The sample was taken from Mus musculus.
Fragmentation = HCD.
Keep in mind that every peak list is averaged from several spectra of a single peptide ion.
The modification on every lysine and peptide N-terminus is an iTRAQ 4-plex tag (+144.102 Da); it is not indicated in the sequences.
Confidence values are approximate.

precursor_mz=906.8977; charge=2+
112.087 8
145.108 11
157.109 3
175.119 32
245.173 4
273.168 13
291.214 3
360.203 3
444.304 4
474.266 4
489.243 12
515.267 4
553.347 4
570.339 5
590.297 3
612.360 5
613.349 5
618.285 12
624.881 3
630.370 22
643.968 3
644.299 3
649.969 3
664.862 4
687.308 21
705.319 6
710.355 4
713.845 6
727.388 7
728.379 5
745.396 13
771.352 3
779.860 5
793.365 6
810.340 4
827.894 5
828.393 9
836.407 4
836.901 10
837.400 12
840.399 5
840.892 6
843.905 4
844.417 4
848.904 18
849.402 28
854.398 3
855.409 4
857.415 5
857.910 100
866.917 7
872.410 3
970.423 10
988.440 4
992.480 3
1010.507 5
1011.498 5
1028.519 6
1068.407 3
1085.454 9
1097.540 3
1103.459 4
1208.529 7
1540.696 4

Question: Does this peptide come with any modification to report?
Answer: Yes, it carries phosphorylation on S5.

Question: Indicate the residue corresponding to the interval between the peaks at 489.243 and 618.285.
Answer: The observed gap, 129.042, agrees with the residue mass of glutamate (E), 129.043.

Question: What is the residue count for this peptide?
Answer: It contains 14 residues.

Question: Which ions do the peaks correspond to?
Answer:
* 112.087 = immonium R-NH3
* 145.108 = whole tag
* 157.109 = y1-H2O
* 175.119 = y1
* 245.173 = a1
* 273.168 = b1
* 360.203 = b2
* 444.304 = y3
* 489.243 = b3
* 590.297 = a4
* 612.360 = y5-H2O
* 613.349 = y5-NH3
* 618.285 = b4
* 630.370 = y5
* 687.308 = b5-H3PO4
* 727.388 = y6-H2O
* 728.379 = y6-NH3
* 745.396 = y6
* 857.910 = precursor-H3PO4++
* 970.423 = b8-H3PO4
* 1010.507 = y9-H2O
* 1011.498 = y9-NH3
* 1028.519 = y9
* 1068.407 = b8
* 1085.454 = b9-H3PO4
* 1097.540 = y10-H3PO4
* 1540.696 = b13-H3PO4

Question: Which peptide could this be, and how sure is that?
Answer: QSEES(ph)PADDGELRR, very strong

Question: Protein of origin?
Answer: Transcriptional regulator ATRX (Atrx, Q61687), residues 1286 to 1299.

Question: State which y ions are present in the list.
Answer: y1, y3, y5, y6 and y9.